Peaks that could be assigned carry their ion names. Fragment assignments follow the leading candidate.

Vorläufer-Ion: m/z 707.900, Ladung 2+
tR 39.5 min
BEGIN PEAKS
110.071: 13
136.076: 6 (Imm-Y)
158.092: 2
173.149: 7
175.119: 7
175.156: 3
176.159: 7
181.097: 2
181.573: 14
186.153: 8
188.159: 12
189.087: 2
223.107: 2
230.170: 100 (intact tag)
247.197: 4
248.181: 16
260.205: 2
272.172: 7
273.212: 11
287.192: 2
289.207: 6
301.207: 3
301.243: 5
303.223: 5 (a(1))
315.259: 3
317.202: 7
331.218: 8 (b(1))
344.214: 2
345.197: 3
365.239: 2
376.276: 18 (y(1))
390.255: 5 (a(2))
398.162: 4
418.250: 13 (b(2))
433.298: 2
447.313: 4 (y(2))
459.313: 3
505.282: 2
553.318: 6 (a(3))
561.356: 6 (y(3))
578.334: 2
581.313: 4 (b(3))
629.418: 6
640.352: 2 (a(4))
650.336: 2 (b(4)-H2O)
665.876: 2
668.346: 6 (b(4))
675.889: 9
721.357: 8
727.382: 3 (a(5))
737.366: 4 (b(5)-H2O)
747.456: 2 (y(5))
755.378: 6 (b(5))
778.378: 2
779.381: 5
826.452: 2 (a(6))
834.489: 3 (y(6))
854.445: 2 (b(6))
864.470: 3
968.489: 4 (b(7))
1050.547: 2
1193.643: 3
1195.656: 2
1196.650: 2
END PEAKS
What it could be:
1. (+229.16)-TSYSSVNAK(+229.16)	99%
Modifications: a TMT 6/10/11-plex tag on the N-terminus and a TMT 6/10/11-plex tag on K9; Cleavages seen: 8 of 8; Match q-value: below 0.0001; Stretches of unproven order: none

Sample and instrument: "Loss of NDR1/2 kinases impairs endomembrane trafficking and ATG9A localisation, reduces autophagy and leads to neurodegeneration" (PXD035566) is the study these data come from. The sample was obtained from Mus musculus. Sample details: strain: C57BL/6J background; material: hippocampus; time: postnatal day 20; extract: total proteome (phospho-enrichment flow-through), high-pH reversed-phase fraction; tmt mix: 5 control and 5 Ndr1/2 double knockout hippocampi; fraction: high-pH fraction 4. Proteolysis was carried out with trypsin. Fragmentation by HCD; spectra measured on Orbitrap Eclipse.